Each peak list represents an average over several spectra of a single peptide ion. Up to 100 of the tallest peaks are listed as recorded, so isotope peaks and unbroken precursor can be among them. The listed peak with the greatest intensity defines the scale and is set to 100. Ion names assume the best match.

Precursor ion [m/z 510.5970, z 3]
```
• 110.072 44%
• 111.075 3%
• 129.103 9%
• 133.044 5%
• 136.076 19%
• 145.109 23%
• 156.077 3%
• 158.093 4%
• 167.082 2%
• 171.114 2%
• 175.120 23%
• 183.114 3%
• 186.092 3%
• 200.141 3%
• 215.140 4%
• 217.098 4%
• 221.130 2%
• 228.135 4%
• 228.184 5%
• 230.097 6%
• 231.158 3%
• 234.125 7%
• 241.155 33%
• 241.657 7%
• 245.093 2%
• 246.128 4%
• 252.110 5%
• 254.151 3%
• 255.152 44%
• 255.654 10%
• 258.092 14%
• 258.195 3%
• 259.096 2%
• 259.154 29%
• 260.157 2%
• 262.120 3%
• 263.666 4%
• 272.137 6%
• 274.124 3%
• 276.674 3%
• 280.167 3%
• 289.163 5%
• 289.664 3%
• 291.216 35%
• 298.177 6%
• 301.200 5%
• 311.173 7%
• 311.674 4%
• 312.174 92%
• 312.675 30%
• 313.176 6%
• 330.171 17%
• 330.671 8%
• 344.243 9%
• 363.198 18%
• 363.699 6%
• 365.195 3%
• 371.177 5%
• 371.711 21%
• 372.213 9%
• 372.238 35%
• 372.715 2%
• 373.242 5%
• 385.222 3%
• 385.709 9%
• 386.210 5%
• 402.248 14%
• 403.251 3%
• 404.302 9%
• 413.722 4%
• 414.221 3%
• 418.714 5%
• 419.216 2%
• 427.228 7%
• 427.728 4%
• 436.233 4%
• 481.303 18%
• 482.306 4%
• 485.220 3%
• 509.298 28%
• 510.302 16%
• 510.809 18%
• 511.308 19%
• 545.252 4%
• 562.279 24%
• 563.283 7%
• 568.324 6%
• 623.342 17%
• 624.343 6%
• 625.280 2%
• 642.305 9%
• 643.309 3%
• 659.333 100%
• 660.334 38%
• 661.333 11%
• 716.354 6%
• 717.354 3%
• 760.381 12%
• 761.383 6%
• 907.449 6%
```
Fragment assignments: 110.072 [immonium H], 111.075 [immonium H M+1], 133.044 [immonium C(cam)], 145.109 [tag ion], 158.093 [y1-NH3], 175.120 [y1], 200.141 [int(LN-CO)], 228.135 [int(LN)], 230.097 [int(PC(+57.02)-CO)], 231.158 [a1], 234.125 [int(NF-CO)], 246.128 [int(C(+57.02)L-CO)], 252.110 [int(HN)], 255.152 [b3^2+], 255.654 [b3^2+ M+1], 258.092 [int(PC(+57.02))], 259.096 [int(PC(+57.02)) M+1], 259.154 [b1], 260.157 [b1 M+1], 262.120 [int(NF)], 272.137 [y2-NH3], 274.124 [int(C(+57.02)L)], 289.163 [y2], 312.174 [b4^2+], 312.675 [b4^2+ M+1], 313.176 [b4^2+ M+2], 330.171 [y5^2+], 330.671 [y5^2+ M+1], 344.243 [a2], 365.195 [int(IHN)], 371.177 [int(PC(+57.02)L)], 372.238 [b2], 373.242 [b2 M+1], 385.222 [y3-NH3], 385.709 [b5^2+], 386.210 [b5^2+ M+1], 402.248 [y3], 403.251 [y3 M+1], 427.228 [b6-H2O^2+], 427.728 [b6-H2O^2+ M+1], 436.233 [b6^2+], 481.303 [a3], 482.306 [a3 M+1], 485.220 [int(PC(+57.02)LN)], 545.252 [y4-NH3], 562.279 [y4], 563.283 [y4 M+1], 623.342 [b4], 624.343 [b4 M+1], 642.305 [y5-NH3], 643.309 [y5-NH3 M+1], 659.333 [y5], 660.334 [y5 M+1], 661.333 [y5 M+2], 760.381 [y6], 761.383 [y6 M+1], 907.449 [y7]
Peptide matches:
1) (+144.10)-NIHNFTPC(+57.02)LNR (confident)
Backbone bonds with an ion: 10 of 10 | Protein match: High molecular weight rhoptry protein 3 (RhopH3, Q8I395) | Location: 92-102 | Protein's organism: Plasmodium falciparum | Residues the ladder does not order: none

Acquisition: The material is from Plasmodium falciparum. Acquired with HCD fragmentation.